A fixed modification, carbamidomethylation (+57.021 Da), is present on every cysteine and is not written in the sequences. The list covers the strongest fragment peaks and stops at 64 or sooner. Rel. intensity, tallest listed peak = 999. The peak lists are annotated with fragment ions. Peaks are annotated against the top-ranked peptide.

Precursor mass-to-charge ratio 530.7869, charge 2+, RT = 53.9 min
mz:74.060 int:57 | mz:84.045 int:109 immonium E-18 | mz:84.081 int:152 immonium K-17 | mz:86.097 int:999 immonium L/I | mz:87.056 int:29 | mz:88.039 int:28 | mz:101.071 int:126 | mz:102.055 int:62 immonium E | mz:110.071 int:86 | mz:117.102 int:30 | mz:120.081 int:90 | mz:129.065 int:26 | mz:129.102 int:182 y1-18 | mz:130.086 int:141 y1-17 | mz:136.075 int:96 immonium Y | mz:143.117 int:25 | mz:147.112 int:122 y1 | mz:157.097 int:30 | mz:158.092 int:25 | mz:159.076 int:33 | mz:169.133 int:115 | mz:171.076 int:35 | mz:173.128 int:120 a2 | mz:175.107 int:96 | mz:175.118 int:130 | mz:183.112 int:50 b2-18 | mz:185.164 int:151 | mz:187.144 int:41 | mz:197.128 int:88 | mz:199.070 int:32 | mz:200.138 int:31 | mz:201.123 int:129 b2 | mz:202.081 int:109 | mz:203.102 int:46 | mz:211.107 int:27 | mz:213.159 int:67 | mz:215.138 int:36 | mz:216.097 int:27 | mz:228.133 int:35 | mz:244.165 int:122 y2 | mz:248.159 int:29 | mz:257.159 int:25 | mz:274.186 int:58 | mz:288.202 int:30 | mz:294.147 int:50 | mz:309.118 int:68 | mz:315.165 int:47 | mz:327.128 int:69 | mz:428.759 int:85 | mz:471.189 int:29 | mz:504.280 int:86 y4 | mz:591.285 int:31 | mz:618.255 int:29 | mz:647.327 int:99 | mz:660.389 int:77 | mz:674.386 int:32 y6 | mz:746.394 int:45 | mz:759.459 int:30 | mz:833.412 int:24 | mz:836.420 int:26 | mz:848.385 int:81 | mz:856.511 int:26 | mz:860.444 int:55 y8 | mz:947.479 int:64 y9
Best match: ISGEGLPYPK
Estimated confidence: very high, 99%
Formula: C49H77N11O15
Theoretical neutral mass: 1059.5601 Da
Intensity explained: 49%
Bonds covered: 6 of 9
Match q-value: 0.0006
Taxon: Sparus aurata
Measured neutral mass: 1059.559 Da

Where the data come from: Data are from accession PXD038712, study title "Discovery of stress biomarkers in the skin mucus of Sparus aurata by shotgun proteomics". Sample source (organism): Sparus aurata. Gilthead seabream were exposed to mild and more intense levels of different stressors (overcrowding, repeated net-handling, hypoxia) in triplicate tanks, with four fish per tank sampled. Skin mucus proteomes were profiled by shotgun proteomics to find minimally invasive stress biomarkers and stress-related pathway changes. The protein sample was treated with trypsin for digestion. Data were collected on Q Exactive.